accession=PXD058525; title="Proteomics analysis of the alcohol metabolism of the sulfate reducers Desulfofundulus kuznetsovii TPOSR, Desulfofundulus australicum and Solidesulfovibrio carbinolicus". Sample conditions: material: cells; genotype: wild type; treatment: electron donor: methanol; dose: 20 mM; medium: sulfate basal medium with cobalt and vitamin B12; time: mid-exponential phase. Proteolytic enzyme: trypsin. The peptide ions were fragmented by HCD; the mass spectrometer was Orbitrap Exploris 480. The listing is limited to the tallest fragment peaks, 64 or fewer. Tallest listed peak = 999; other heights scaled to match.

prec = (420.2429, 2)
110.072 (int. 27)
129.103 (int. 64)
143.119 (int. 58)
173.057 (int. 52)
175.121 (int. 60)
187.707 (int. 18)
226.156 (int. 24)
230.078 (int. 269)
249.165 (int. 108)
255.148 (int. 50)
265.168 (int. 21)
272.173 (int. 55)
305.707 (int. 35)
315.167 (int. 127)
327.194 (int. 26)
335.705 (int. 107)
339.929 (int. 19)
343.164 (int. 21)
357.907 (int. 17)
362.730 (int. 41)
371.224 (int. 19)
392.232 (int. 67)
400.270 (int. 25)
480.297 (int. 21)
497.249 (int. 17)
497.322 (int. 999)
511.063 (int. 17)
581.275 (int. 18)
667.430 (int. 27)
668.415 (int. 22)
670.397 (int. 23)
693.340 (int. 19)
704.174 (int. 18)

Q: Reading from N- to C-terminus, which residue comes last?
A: Arginine (R)

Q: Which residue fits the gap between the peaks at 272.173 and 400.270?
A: Gap 128.097: lysine (K), residue mass 128.095.

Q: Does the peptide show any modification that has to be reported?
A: Modified: yes (deamidation on N1).

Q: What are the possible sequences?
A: N[+0.9840]GGIPKPR (very high)

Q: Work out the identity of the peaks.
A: 173.057 [b2] | 175.121 [y1] | 226.156 [internal PK] | 230.078 [b3] | 249.165 [y4^2] | 255.148 [y2-NH3] | 272.173 [y2] | 305.707 [y5^2] | 315.167 [a4] | 343.164 [b4] | 362.730 [y7^2] | 400.270 [y3] | 480.297 [y4-NH3] | 497.322 [y4] | 667.430 [y6]

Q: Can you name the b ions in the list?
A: b2, b3 and b4.

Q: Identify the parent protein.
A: Protease HtpX homolog (htpX, A0A4P6HRL3, Solidesulfovibrio carbinolicus), residues 80 to 87.

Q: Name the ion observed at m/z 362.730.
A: The peak at m/z 362.730 comes from y7^2, that is, the last 7 residues (GGIPKPR), charge 2+.